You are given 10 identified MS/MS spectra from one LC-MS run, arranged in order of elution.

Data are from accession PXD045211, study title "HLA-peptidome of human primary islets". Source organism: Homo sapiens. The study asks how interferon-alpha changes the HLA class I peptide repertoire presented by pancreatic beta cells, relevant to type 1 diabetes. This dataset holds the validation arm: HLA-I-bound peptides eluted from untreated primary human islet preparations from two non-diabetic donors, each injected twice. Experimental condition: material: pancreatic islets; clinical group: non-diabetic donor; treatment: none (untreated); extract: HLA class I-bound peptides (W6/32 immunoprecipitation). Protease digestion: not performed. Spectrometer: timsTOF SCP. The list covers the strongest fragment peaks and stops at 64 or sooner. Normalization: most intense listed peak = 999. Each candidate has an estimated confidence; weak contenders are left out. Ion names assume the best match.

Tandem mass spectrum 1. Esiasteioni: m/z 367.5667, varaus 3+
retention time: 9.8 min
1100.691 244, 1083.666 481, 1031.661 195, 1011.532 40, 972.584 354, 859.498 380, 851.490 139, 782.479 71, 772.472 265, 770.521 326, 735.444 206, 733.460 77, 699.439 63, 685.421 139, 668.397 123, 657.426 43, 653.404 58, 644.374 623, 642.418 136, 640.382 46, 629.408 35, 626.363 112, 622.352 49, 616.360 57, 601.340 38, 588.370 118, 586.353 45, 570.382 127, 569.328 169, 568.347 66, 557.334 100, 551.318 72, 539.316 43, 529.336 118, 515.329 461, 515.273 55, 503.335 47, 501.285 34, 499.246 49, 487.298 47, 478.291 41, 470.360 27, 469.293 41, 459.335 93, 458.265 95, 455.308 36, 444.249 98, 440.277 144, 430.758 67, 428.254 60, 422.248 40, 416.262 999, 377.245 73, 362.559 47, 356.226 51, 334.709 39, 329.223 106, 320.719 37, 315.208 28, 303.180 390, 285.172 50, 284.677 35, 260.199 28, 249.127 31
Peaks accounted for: b5-H2O(2+) at 284.677, b5-NH3(2+) at 285.172, y3 at 303.180, b3 at 329.223, b6-NH3(2+) at 334.709, y4 at 416.262, b4-NH3 at 440.277, int SKEV at 444.249, int ISKE at 458.265, y9-NH3(2+) at 478.291, y5 at 515.329, b5-H2O at 568.347, b5-NH3 at 569.328, b5 at 586.353, y6-H2O at 626.363, y6 at 644.374, a6 at 657.426, b6-NH3 at 668.397, b6 at 685.421, y7 at 772.472, y8 at 859.498, y9 at 972.584, p at 1100.691
Ranked matches:
1. KISKEVLAGR (near certain)
Precursor mass error: +6.3 ppm
Matched intensity: 59%
Bonds covered: 7 of 9
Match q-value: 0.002
Protein: Heterogeneous nuclear ribonucleoprotein U (HNRNPU, Q00839)

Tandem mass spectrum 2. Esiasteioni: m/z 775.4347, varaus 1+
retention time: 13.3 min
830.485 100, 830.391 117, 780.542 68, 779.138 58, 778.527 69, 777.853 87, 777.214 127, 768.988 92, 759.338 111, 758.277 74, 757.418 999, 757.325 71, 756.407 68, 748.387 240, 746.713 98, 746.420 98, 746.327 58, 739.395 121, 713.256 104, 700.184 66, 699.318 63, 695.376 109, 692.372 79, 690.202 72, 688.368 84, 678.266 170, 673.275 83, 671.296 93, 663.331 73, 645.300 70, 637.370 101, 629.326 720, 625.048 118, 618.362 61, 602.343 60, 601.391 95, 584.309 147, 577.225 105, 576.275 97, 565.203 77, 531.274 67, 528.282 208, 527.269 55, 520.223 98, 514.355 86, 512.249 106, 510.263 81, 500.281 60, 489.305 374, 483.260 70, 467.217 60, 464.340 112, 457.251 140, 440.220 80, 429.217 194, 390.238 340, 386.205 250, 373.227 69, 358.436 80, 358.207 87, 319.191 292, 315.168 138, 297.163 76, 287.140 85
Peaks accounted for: b3 at 287.140, int SQV-H2O at 297.163, int SQV at 315.168, y3 at 319.191, a4 at 358.207, b4 at 386.205, y4 at 390.238, b5-NH3 at 440.220, b5 at 457.251, y5 at 489.305, a6 at 500.281, b6-H2O at 510.263, b6 at 528.282, b7 at 629.326, p-H2O at 757.418
Ranked matches:
1. ASQVAATK (near certain)
Precursor mass error: +5.0 ppm
Matched intensity: 46%
Bonds covered: 5 of 7
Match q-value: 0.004
Protein: Plectin (PLEC, Q15149)

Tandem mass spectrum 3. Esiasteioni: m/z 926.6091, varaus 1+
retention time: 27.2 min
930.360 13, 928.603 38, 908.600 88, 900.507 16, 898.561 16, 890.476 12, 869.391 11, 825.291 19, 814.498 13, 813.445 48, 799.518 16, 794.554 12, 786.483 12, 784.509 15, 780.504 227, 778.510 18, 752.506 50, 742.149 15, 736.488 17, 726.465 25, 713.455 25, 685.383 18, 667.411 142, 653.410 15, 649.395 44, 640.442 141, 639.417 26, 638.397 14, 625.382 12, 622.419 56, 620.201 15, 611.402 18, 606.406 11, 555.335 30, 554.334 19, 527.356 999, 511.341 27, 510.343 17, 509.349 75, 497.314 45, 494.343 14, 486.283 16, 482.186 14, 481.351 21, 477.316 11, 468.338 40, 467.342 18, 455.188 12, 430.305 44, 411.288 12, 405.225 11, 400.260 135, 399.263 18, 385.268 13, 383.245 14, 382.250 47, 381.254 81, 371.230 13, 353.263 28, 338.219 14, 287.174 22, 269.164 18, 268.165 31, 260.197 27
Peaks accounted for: y2 at 260.197, int LPG at 268.165, b3 at 287.174, int LPGL at 381.254, b4-H2O at 382.250, b4 at 400.260, y4 at 430.305, b5 at 497.314, y5-NH3 at 510.343, y5 at 527.356, b6 at 554.334, a7 at 639.417, y6 at 640.442, b7-H2O at 649.395, b7 at 667.411, a8 at 752.506, b8 at 780.504, p-H2O at 908.600
Ranked matches:
1. GTKLPGLLK (near certain)
Precursor mass error: +6.2 ppm
Matched intensity: 70%
Bonds covered: 6 of 8
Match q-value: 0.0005
Protein: ATP-binding cassette sub-family F member 3 (ABCF3, Q9NUQ8)

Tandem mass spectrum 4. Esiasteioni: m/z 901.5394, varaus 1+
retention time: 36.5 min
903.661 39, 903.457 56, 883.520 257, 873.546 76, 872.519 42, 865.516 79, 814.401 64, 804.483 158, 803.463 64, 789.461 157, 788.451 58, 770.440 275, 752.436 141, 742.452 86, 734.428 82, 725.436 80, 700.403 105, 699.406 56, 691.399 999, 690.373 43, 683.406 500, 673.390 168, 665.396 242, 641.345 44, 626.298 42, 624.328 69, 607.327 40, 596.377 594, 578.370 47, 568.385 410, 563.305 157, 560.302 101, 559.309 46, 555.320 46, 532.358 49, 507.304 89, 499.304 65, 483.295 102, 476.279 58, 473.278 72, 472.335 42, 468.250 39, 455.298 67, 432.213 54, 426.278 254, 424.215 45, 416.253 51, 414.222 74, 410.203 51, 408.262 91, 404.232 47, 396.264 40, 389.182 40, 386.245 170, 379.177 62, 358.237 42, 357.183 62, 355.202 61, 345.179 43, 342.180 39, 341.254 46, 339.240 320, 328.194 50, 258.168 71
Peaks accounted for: b3 at 339.240, int SGLS at 345.179, int LKSG at 386.245, b4-H2O at 408.262, b4 at 426.278, a5 at 455.298, y5 at 476.279, b5 at 483.295, y6 at 563.305, a6 at 568.385, b6-H2O at 578.370, b6 at 596.377, b7-H2O at 665.396, y7-H2O at 673.390, b7 at 683.406, y7 at 691.399, a8 at 742.452, b8-H2O at 752.436, b8 at 770.440, y8 at 804.483, p-H2O at 883.520
Ranked matches:
1. PLKSGLSSL (near certain)
Precursor mass error: +4.5 ppm
Matched intensity: 67%
Bonds covered: 8 of 8
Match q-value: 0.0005
Protein: Centrosomal protein 43 (CEP43, O95684)

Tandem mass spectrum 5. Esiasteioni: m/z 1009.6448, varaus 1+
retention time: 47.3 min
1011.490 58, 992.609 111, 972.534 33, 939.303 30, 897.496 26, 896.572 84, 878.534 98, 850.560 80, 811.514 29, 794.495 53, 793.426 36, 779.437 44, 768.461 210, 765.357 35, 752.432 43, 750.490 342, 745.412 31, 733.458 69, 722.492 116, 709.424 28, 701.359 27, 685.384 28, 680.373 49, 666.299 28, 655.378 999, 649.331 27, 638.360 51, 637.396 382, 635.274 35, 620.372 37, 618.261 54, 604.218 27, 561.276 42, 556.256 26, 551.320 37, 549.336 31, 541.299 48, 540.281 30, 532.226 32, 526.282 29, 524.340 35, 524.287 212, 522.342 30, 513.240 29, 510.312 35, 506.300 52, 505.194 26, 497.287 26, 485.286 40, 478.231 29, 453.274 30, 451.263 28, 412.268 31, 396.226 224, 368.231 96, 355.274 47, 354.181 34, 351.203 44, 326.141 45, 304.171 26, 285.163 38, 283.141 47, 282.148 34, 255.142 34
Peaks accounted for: int PNA at 283.141, b3 at 355.274, int IPNA at 396.226, int PNAIQ at 524.287, y5-NH3 at 541.299, b5-NH3 at 549.336, b6-NH3 at 620.372, b6 at 637.396, y6-NH3 at 638.360, y6 at 655.378, a7 at 722.492, b7-NH3 at 733.458, b7 at 750.490, y7 at 768.461, a8 at 850.560, b8 at 878.534, p-NH3 at 992.609
Ranked matches:
1. KLIPNAIQI (near certain)
Precursor mass error: +4.3 ppm
Matched intensity: 64%
Bonds covered: 5 of 8
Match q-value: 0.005
Protein: Protein Aster-A (GRAMD1A, Q96CP6)

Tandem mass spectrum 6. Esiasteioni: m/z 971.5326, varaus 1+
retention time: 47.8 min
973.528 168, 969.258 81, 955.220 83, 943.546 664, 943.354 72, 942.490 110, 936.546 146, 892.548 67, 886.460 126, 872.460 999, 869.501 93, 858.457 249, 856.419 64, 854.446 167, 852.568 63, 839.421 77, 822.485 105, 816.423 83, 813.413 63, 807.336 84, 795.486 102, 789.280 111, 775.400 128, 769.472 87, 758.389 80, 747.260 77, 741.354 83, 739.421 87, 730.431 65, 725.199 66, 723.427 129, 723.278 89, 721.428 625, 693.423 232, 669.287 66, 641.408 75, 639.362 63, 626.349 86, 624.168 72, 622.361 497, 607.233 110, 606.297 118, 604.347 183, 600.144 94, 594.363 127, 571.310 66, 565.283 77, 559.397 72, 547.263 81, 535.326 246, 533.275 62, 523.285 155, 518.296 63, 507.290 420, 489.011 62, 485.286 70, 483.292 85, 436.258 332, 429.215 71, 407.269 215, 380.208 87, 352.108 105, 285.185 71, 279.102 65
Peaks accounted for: b4 at 407.269, int PPLQ at 436.258, b5-NH3 at 518.296, int PPLQS at 523.285, b5 at 535.326, y5-H2O at 547.263, a6 at 594.363, b6-H2O at 604.347, b6 at 622.361, int PLQSVT at 626.349, b7 at 721.428, y7-NH3 at 758.389, y7 at 775.400, b8 at 822.485, y8-H2O at 854.446, y8 at 872.460
Ranked matches:
1. VPPLQSVTM (near certain)
Precursor mass error: +9.9 ppm
Matched intensity: 43%
Bonds covered: 7 of 8
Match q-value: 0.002
Protein: Arf-GAP domain and FG repeat-containing protein 2 (AGFG2, O95081)

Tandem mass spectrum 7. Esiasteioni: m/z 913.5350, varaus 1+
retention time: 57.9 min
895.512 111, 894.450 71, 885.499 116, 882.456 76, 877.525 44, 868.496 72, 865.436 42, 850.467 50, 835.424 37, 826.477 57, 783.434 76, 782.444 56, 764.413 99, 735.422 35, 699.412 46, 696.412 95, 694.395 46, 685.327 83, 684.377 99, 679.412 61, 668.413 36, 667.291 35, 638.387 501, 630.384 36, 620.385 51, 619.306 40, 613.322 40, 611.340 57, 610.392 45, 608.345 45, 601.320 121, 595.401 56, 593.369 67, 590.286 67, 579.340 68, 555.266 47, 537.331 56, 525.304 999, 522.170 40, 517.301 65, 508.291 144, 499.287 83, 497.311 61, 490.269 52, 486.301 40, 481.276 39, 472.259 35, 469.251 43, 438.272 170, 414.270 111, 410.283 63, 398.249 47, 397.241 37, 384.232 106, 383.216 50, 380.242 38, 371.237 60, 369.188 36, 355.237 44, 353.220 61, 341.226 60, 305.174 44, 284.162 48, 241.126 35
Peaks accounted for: b3 at 284.162, int LQI at 355.237, y4-H2O at 371.237, b4 at 397.241, int PVLQ at 438.272, a5 at 497.311, y5-H2O at 499.287, y5 at 517.301, b5 at 525.304, a6 at 610.392, b6-H2O at 620.385, y6 at 630.384, b6 at 638.387, b8 at 782.444, p-H2O at 895.512
Ranked matches:
1. SPVLQIGSL (near certain)
Precursor mass error: -0.3 ppm
Matched intensity: 44%
Bonds covered: 5 of 8
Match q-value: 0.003
Protein: Angiogenic factor with G patch and FHA domains 1 (AGGF1, Q8N302)

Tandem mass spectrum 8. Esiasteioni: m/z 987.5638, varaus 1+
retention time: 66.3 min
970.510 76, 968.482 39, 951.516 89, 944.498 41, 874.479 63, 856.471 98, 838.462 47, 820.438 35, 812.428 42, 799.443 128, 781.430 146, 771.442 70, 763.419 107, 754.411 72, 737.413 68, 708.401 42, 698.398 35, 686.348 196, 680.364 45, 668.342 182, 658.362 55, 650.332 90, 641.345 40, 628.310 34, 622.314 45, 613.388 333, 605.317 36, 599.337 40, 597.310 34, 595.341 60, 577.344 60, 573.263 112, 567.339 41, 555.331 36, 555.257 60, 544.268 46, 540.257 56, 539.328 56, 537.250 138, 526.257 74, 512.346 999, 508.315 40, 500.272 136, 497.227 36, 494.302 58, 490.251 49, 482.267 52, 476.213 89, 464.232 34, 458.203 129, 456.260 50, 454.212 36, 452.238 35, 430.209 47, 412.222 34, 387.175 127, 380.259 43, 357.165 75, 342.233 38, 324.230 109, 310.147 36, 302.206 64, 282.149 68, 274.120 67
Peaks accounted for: b3 at 274.120, y3 at 302.206, int PLL at 324.230, b5-H2O at 458.203, b5 at 476.213, y5 at 512.346, b6-H2O at 555.257, b6 at 573.263, y6 at 613.388, a7 at 658.362, b7-H2O at 668.342, b7 at 686.348, a8 at 771.442, b8-H2O at 781.430, b8 at 799.443, p-NH3 at 970.510
Ranked matches:
1. AMATTPLLGL (near certain)
Precursor mass error: +9.6 ppm
Matched intensity: 51%
Bonds covered: 6 of 9
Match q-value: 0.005
Protein: Cyclic AMP-responsive element-binding protein 3-like protein 1 (CREB3L1, Q96BA8)

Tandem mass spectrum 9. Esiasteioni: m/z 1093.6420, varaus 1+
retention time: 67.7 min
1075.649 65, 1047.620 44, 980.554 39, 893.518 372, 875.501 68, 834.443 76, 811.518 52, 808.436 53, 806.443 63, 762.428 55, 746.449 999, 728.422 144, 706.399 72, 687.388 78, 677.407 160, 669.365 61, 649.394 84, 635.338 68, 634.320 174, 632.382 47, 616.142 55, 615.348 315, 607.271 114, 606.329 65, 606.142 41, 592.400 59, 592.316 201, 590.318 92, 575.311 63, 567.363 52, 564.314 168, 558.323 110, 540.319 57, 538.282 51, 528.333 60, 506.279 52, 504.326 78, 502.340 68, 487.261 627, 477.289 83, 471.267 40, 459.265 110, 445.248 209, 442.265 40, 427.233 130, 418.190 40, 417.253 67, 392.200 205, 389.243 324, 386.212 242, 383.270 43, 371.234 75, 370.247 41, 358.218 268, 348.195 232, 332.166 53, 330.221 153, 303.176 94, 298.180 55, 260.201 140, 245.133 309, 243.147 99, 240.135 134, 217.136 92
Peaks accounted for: y2 at 260.201, b3 at 348.195, int LFP at 358.218, y3-H2O at 371.234, y3 at 389.243, int FPF at 392.200, a4 at 417.253, b4-H2O at 427.233, b4 at 445.248, int PFIE at 487.261, a5 at 564.314, b5 at 592.316, int PFIEK at 615.348, y5 at 649.394, b6-H2O at 687.388, y6 at 746.449, a7 at 806.443, b7 at 834.443, y7-H2O at 875.501, y7 at 893.518
Ranked matches:
1. SLFPFIEKL (near certain)
Precursor mass error: +11.7 ppm
Matched intensity: 56%
Bonds covered: 6 of 8
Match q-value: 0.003
Protein: Arf-GAP with SH3 domain, ANK repeat and PH domain-containing protein 3 (ASAP3, Q8TDY4)

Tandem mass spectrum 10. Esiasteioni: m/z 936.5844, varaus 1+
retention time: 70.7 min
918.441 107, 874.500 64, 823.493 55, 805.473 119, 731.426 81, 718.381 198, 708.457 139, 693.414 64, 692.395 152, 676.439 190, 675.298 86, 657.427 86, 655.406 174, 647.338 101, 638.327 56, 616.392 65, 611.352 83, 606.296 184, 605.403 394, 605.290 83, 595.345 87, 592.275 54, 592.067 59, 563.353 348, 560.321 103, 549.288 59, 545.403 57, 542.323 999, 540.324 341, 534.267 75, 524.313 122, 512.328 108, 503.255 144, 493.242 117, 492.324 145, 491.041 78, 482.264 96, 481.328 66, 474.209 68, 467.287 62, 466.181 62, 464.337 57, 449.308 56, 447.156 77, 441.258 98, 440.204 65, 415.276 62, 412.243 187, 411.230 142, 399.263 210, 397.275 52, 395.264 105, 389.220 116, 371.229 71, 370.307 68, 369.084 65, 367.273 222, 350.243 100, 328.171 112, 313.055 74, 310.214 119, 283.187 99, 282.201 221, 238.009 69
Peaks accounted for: a4 at 367.273, b4 at 395.264, int PLAE at 411.230, b5 at 492.324, y5-H2O at 524.313, y5 at 542.323, int PALPLA at 563.353, b6 at 605.403, y6 at 655.406, b7 at 676.439, b8 at 805.473, y8 at 823.493
Ranked matches:
1. LPALPLAEL (near certain)
Precursor mass error: +8.5 ppm
Matched intensity: 37%
Bonds covered: 7 of 8
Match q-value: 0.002
Protein: Cell division cycle protein 23 homolog (CDC23, Q9UJX2)